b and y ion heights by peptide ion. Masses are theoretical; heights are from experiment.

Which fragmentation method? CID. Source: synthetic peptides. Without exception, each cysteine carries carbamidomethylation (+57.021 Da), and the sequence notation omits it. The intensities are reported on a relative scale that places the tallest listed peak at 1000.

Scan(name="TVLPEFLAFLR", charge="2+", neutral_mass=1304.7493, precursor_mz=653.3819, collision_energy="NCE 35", ions={201.123: (124, "b2+"), 288.203: (18, "y2+"), 310.200: (1, "y5++"), 314.207: (207, "b3+"), 411.260: (5, "b4+"), 435.271: (75, "y3+"), 448.255: (1, "y7++"), 496.782: (613, "y8++"), 506.309: (72, "y4+"), 540.303: (11, "b5+"), 553.324: (1000, "y9++"), 602.858: (2, "y10++"), 619.393: (37, "y5+"), 687.371: (22, "b6+"), 766.461: (39, "y6+"), 800.455: (40, "b7+"), 871.492: (38, "b8+"), 895.504: (24, "y7+"), 992.556: (908, "y8+"), 1018.561: (18, "b9+"), 1105.641: (268, "y9+"), 1131.645: (15, "b10+"), 1204.709: (1, "y10+")})

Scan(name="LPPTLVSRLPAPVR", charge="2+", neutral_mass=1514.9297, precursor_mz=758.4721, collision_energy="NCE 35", ions={274.187: (6, "y2+"), 308.197: (37, "b3+"), 371.240: (138, "y3+"), 409.245: (132, "b4+"), 442.277: (49, "y4+"), 448.277: (26, "y8++"), 489.311: (22, "b9++"), 522.329: (146, "b5+"), 539.330: (428, "y5+"), 554.353: (72, "y10++"), 573.356: (51, "b11++"), 621.397: (128, "b6+"), 621.882: (128, "b12++"), 652.414: (455, "y6+"), 653.404: (523, "y12++"), 671.416: (416, "b13++"), 701.930: (1000, "y13++"), 708.429: (79, "b7+"), 808.515: (60, "y7+"), 864.530: (280, "b8+"), 895.547: (111, "y8+"), 977.614: (493, "b9+"), 994.616: (63, "y9+"), 1074.667: (14, "b10+"), 1107.700: (53, "y10+"), 1145.704: (231, "b11+"), 1208.747: (67, "y11+"), 1242.757: (36, "b12+"), 1305.800: (193, "y12+"), 1341.825: (559, "b13+"), 1402.853: (3, "y13+")})

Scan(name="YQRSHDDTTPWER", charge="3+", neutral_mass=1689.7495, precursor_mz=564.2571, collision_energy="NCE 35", ions={175.119: (25, "y1+"), 224.619: (1, "b3++"), 245.624: (1, "y3++"), 268.135: (2, "b4++"), 292.129: (28, "b2+"), 294.150: (190, "y4++"), 304.162: (25, "y2+"), 336.664: (152, "b5++"), 344.674: (32, "y5++"), 394.178: (290, "b6++"), 448.230: (23, "b3+"), 451.691: (638, "b7++"), 490.241: (85, "y3+"), 502.215: (212, "b8++"), 510.225: (18, "y8++"), 535.262: (401, "b4+"), 552.739: (969, "b9++"), 578.755: (21, "y9++"), 587.294: (1000, "y4+"), 601.265: (10, "b10++"), 622.271: (15, "y10++"), 672.321: (114, "b5+"), 688.341: (230, "y5+"), 694.305: (27, "b11++"), 700.321: (173, "y11++"), 758.826: (115, "b12++"), 764.350: (61, "y12++"), 787.348: (22, "b6+"), 789.389: (273, "y6+"), 902.375: (17, "b7+"), 904.416: (175, "y7+"), 1003.423: (15, "b8+"), 1019.443: (84, "y8+"), 1104.470: (48, "b9+"), 1156.502: (1, "y9+")})

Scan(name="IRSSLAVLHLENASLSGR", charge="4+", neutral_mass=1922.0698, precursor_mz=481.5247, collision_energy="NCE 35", ions={160.090: (5, "y3++"), 175.119: (33, "y1+"), 216.632: (81, "y4++"), 222.632: (5, "b4++"), 232.140: (128, "y2+"), 260.148: (159, "y5++"), 270.192: (5, "b2+"), 279.174: (13, "b5++"), 295.666: (24, "y6++"), 314.692: (25, "b6++"), 319.172: (929, "y3+"), 326.535: (7, "b9+++"), 357.224: (9, "b3+"), 364.227: (34, "b7++"), 364.229: (34, "b10+++"), 399.551: (9, "y11+++"), 407.243: (25, "b11+++"), 417.209: (11, "y8++"), 420.769: (23, "b8++"), 432.257: (694, "y4+"), 432.574: (694, "y12+++"), 444.257: (42, "b4+"), 445.258: (172, "b12+++"), 456.253: (28, "y13+++"), 468.937: (631, "b13+++"), 473.751: (45, "y9++"), 489.298: (164, "b9++"), 497.947: (589, "b14+++"), 519.289: (347, "y5+"), 522.958: (13, "y15+++"), 535.642: (124, "b15+++"), 542.281: (9, "y10++"), 545.840: (39, "b10++"), 557.341: (39, "b5+"), 564.653: (364, "b16+++"), 583.660: (10, "b17+++"), 590.326: (53, "y6+"), 598.823: (51, "y11++"), 604.003: (26, "y17+++"), 610.362: (82, "b11++"), 628.378: (87, "b6+"), 648.357: (27, "y12++"), 667.383: (752, "b12++"), 683.875: (18, "y13++"), 702.902: (1000, "b13++"), 704.369: (236, "y7+"), 727.446: (55, "b7+"), 740.418: (4, "y14++"), 746.418: (387, "b14++"), 802.960: (48, "b15++"), 827.450: (1, "y16++"), 840.530: (22, "b8+"), 846.476: (1, "b16++"), 905.500: (1, "y17++"), 977.589: (1, "b9+")})

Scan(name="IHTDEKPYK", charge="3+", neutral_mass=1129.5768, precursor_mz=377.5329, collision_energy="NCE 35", ions={126.079: (4, "b2++"), 147.113: (48, "y1+"), 204.118: (22, "y3++"), 234.116: (39, "b4++"), 251.150: (251, "b2+"), 268.166: (36, "y4++"), 310.176: (50, "y2+"), 332.687: (1000, "y5++"), 352.198: (59, "b3+"), 362.685: (95, "b6++"), 390.200: (18, "y6++"), 407.229: (246, "y3+"), 440.724: (303, "y7++"), 467.225: (872, "b4+"), 492.743: (109, "b8++"), 509.254: (170, "y8++"), 535.324: (15, "y4+"), 596.267: (55, "b5+"), 664.366: (8, "y5+"), 724.362: (7, "b6+")})

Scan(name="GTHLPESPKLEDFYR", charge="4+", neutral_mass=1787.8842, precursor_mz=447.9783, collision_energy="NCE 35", ions={159.076: (7, "b2+"), 169.595: (10, "y2++"), 175.119: (36, "y1+"), 205.113: (1, "b4++"), 243.129: (137, "y3++"), 253.640: (49, "b5++"), 296.135: (39, "b3+"), 300.642: (77, "y4++"), 316.503: (5, "b9+++"), 318.161: (150, "b6++"), 324.171: (4, "y7+++"), 338.182: (718, "y2+"), 354.198: (7, "b10+++"), 356.522: (248, "y8+++"), 361.677: (339, "b7++"), 365.164: (9, "y5++"), 385.533: (176, "y9+++"), 397.212: (92, "b11+++"), 409.219: (98, "b4+"), 410.203: (26, "b8++"), 421.706: (26, "y6++"), 428.547: (27, "y10+++"), 460.898: (54, "y11+++"), 474.251: (11, "b9++"), 484.577: (14, "b13+++"), 485.251: (292, "y3+"), 498.593: (16, "y12+++"), 506.272: (15, "b5+"), 530.793: (34, "b10++"), 534.280: (653, "y8++"), 538.931: (42, "b14+++"), 577.796: (600, "y9++"), 577.962: (600, "y14+++"), 595.314: (77, "b11++"), 600.278: (123, "y4+"), 635.315: (94, "b6+"), 642.317: (94, "y10++"), 652.828: (1000, "b12++"), 690.843: (10, "y11++"), 722.347: (51, "b7+"), 726.362: (62, "b13++"), 729.320: (12, "y5+"), 747.385: (1, "y12++"), 819.400: (1, "b8+"), 842.404: (16, "y6+"), 947.495: (1, "b9+"), 970.499: (1, "y7+")})

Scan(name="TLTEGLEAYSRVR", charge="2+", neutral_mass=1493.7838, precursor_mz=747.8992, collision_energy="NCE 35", ions={215.139: (13, "b2+"), 274.187: (43, "y2+"), 316.187: (34, "b3+"), 376.214: (87, "y6++"), 430.288: (15, "y3+"), 440.735: (41, "y7++"), 445.229: (10, "b4+"), 497.277: (23, "y8++"), 502.251: (25, "b5+"), 517.320: (87, "y4+"), 525.788: (1000, "y9++"), 590.309: (72, "y10++"), 611.309: (36, "b11++"), 615.335: (33, "b6+"), 640.833: (227, "y11++"), 660.843: (11, "b12++"), 680.384: (62, "y5+"), 697.375: (55, "y12++"), 751.421: (79, "y6+"), 815.415: (10, "b8+"), 880.464: (82, "y7+"), 978.478: (13, "b9+"), 993.548: (25, "y8+"), 1050.569: (59, "y9+"), 1065.510: (5, "b10+"), 1179.612: (32, "y10+"), 1221.611: (120, "b11+"), 1280.659: (32, "y11+"), 1320.679: (178, "b12+")})

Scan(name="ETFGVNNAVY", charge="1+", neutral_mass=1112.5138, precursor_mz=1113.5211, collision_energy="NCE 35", ions={352.187: (4, "y3+"), 378.166: (6, "b3+"), 435.187: (7, "b4+"), 466.230: (17, "y4+"), 534.256: (34, "b5+"), 580.273: (107, "y5+"), 648.299: (65, "b6+"), 679.341: (22, "y6+"), 736.362: (130, "y7+"), 762.342: (87, "b7+"), 833.379: (420, "b8+"), 883.431: (254, "y8+"), 932.447: (1000, "b9+"), 984.479: (13, "y9+")})

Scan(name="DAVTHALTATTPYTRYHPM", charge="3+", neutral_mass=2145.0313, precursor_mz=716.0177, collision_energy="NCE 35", ions={247.111: (234, "y2+"), 274.120: (4, "y4++"), 286.140: (22, "b3+"), 298.145: (2, "b6++"), 352.171: (3, "y5++"), 384.170: (5, "y3+"), 387.187: (30, "b4+"), 405.211: (14, "b8++"), 484.226: (15, "y7++"), 491.254: (15, "b10++"), 524.246: (75, "b5+"), 532.753: (229, "y8++"), 547.233: (35, "y4+"), 583.277: (47, "y9++"), 590.304: (12, "b12++"), 595.283: (142, "b6+"), 669.319: (76, "y11++"), 703.334: (23, "y5+"), 708.367: (69, "b7+"), 719.843: (11, "y12++"), 722.359: (1, "b14++"), 776.385: (244, "y13++"), 800.410: (26, "b15++"), 804.382: (28, "y6+"), 809.415: (64, "b8+"), 811.903: (382, "y14++"), 880.433: (401, "y15++"), 880.452: (401, "b9+"), 881.942: (147, "b16++"), 930.957: (442, "y16++"), 950.471: (1000, "b17++"), 967.445: (36, "y7+"), 980.491: (72, "y17++"), 981.500: (33, "b10+"), 998.997: (13, "b18++"), 1064.498: (206, "y8+"), 1082.548: (18, "b11+"), 1165.546: (19, "y9+"), 1179.600: (7, "b12+"), 1266.594: (10, "y10+"), 1337.631: (6, "y11+"), 1342.664: (2, "b13+"), 1551.762: (1, "y13+"), 1599.812: (3, "b15+"), 1622.800: (3, "y14+")})